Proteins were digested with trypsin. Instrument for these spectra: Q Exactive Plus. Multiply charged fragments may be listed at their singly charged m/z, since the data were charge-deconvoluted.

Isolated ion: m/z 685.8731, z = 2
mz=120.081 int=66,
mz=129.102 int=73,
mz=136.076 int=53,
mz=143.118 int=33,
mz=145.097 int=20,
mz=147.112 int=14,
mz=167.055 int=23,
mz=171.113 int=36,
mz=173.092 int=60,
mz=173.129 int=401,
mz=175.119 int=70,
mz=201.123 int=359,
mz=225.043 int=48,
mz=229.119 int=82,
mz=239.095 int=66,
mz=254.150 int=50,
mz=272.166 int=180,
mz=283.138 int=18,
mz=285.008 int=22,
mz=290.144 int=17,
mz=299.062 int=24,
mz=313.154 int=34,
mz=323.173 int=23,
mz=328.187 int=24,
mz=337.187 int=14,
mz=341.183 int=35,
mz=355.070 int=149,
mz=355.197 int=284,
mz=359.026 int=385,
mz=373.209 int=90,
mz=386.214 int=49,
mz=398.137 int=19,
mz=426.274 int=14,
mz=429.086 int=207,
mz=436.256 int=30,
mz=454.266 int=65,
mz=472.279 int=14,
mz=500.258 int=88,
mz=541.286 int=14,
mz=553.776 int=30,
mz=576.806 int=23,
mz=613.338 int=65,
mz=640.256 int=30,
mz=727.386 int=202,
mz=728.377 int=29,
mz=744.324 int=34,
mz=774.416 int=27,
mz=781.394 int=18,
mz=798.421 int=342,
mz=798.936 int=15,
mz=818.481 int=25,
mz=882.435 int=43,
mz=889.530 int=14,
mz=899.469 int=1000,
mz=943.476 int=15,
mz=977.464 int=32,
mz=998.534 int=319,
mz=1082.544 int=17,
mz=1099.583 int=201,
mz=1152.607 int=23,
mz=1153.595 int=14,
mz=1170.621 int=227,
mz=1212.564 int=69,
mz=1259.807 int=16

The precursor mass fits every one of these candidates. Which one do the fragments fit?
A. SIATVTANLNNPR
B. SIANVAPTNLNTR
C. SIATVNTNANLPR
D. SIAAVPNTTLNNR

A

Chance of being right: 0.99
Ions assigned: 145.097 -> internal-AT-CO | 173.092 -> internal-AT | 173.129 -> a2 | 175.119 -> y1 | 201.123 -> b2 | 254.150 -> b3-H2O | 272.166 -> b3 | 355.197 -> b4-H2O | 373.209 -> b4 | 386.214 -> y3 | 454.266 -> b5-H2O | 472.279 -> b5 | 500.258 -> y4 | 541.286 -> y10-H2O++ | 576.806 -> y11-H2O++ | 613.338 -> y5 | 727.386 -> y6 | 781.394 -> y7-NH3 | 798.421 -> y7 | 882.435 -> y8-NH3 | 899.469 -> y8 | 998.534 -> y9 | 1082.544 -> b11-NH3 | 1099.583 -> b11 | 1152.607 -> y11-H2O | 1153.595 -> y11-NH3 | 1170.621 -> y11